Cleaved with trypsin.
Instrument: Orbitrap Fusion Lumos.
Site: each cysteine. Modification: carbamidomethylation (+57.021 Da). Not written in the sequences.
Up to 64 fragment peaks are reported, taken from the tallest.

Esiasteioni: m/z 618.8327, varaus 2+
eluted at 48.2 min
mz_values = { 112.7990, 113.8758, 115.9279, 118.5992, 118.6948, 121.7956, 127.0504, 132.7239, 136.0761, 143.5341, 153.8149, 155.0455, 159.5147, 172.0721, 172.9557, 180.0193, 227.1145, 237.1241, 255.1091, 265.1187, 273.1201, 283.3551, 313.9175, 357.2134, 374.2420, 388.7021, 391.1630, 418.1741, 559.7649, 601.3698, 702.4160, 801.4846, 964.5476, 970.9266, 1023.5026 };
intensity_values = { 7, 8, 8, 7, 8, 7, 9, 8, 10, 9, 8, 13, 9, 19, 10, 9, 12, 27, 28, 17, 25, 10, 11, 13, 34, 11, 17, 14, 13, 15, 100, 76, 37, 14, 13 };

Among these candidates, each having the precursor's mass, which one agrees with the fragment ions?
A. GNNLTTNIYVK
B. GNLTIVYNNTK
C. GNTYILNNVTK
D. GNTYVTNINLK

D
Matching b and y ions: 1 for A, 1 for B, 4 for C and 7 for D.

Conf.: 99%
Annotation: 136.0761 (Y immonium) | 155.0455 (b2-NH3+) | 172.0721 (b2+) | 237.1241 (TY-CO internal) | 255.1091 (b3-H2O+) | 265.1187 (TY internal) | 273.1201 (b3+) | 357.2134 (y3-NH3+) | 374.2420 (y3+) | 418.1741 (b4-H2O+) | 601.3698 (y5+) | 702.4160 (y6+) | 801.4846 (y7+) | 964.5476 (y8+)